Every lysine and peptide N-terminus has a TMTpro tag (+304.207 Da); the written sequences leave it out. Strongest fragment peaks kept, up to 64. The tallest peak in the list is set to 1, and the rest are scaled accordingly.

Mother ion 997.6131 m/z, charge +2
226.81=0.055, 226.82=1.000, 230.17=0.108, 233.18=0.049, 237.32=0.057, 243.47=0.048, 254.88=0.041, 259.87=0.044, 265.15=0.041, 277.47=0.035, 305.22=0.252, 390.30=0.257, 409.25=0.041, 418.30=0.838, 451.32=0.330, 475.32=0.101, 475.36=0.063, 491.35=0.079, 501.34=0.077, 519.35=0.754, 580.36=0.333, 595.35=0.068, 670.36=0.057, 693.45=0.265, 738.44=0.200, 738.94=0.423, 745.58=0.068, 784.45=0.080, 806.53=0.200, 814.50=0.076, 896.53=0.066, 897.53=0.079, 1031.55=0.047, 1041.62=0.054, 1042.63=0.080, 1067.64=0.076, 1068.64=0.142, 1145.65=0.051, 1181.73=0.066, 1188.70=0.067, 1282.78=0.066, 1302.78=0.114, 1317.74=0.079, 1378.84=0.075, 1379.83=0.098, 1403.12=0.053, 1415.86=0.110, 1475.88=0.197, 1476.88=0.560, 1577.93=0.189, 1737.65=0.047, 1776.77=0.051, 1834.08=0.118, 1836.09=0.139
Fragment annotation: whole tag (305.22); a1 (390.30); internal PPTL (409.25); b1 (418.30); y1 (451.32); a2 (491.35); b2-H2O (501.34); b2 (519.35); y2 (580.36); internal PPTLNF (670.36); y3 (693.45); y10++ (738.44); y4 (806.53); b5 (814.50); b7 (1041.62); y6 (1067.64); b8 (1188.70); y9 (1378.84); y10 (1475.88)
Interpretation: ITPPTLNFLIEK - confident
Calculated mass: 1993.2109 Da | Error: +0.4 ppm | Taxon: Bdellovibrio bacteriovorus | Observed mass: 1993.212 Da

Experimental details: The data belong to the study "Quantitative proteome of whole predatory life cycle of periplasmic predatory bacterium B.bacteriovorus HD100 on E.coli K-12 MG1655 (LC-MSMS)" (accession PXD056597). Source organism: Bdellovibrio bacteriovorus HD100. Recorded for this sample: strain: HD100 and K-12 MG1655; material: cell pellet; genotype: wild type; medium: Ca/HEPES buffer. Digestion of the proteins employed trypsin. Run on Orbitrap Fusion Lumos.